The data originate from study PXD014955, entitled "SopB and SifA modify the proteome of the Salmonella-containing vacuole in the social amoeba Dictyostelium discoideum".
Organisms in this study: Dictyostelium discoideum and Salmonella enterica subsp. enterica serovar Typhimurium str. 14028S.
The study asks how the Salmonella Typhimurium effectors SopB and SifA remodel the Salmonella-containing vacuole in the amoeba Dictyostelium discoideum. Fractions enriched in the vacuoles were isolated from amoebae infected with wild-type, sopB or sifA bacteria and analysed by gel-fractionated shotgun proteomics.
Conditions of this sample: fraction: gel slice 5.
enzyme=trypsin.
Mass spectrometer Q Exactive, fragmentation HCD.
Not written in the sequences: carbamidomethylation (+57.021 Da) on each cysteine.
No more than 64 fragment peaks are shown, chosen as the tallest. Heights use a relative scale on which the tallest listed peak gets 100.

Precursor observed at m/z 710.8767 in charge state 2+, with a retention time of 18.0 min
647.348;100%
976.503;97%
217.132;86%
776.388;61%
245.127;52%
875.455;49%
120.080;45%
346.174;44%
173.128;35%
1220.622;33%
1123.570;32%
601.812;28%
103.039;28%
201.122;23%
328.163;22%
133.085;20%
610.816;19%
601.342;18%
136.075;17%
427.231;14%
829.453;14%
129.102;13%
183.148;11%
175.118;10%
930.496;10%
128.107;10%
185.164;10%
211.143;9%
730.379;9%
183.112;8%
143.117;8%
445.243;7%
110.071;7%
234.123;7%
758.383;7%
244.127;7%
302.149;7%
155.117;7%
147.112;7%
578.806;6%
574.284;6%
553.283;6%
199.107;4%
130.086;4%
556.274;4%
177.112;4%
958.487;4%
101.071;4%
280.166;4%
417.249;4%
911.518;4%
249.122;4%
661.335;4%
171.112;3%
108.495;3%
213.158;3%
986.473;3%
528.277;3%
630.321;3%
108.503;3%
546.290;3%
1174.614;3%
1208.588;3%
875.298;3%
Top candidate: VTPFTVEPIS(+27.99)FR (85%)
Modified residues: formylation on S10 | Monoisotopic mass: 1419.7398 Da | Backbone bonds with an ion: 8 of 11 | Protein: Coronin-A (corA, P27133) | Precursor neutral mass: 1419.739 Da
Assigned peaks: immonium F 120.080; int(TP-CO) 171.112; a2 173.128; y1 175.118; b2-H2O 183.112; int(PI-CO) 183.148; int(TP) 199.107; b2 201.122; int(PI) 211.143; int(PF-CO) 217.132; int(PF) 245.127; int(FT) 249.122; b3-H2O 280.166; int(TPF-H2O) 328.163; int(TPF) 346.174; a4 417.249; b4-H2O 427.231; b4 445.243; b5-H2O 528.277; b5 546.290; y9-H2O²⁺ 553.283; int(PFTVE) 574.284; y10-H2O²⁺ 601.812; y10²⁺ 610.816; y5-NH3 630.321; y5 647.348; y11²⁺ 661.335; y6-H2O 758.383; y6 776.388; y7 875.455; y8-H2O 958.487; y8 976.503; y9 1123.570; y10 1220.622